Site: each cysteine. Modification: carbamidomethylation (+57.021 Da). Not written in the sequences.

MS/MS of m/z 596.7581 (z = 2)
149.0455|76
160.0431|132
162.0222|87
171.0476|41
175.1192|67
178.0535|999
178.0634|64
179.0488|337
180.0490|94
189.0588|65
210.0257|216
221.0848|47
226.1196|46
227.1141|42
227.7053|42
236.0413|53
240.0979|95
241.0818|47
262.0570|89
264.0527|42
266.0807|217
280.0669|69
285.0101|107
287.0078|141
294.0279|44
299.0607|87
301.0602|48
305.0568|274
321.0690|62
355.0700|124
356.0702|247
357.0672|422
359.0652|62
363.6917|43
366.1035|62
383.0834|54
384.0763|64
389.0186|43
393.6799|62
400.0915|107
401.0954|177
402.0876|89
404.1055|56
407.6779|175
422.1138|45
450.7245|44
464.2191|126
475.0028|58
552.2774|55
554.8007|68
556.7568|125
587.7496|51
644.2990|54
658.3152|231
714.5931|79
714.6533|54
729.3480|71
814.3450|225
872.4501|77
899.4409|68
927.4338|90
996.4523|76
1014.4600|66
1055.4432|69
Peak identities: 179.0488 (y1), 814.3450 (b6), 266.0807 (y2), 407.6779 (b6^2), 464.2191 (b7^2), 927.4338 (b7), 996.4523 (b8-18), 1055.4432 (y8), 899.4409 (a7), 1014.4600 (b8), 587.7496 (precursor-18^2)
Candidate: HFRDEELSC
Confidence: 95%
Modifications: only the fixed ones | Theoretical neutral mass: 1191.4979 Da | Precursor error: +3.2 ppm | Share of listed intensity explained: 21% | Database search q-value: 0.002 | Order not shown by the fragments: F2-E6

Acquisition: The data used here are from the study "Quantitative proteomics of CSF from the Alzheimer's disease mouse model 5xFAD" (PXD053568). The specimen is from Mus musculus. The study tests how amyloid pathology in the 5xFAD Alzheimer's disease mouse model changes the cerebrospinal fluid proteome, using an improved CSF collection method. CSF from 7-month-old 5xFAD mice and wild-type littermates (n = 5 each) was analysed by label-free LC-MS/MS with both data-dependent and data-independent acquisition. Recorded for this sample: material: cerebrospinal fluid. Cleavage enzyme: trypsin. Spectra were acquired by HCD fragmentation; the instrument was Q Exactive HF.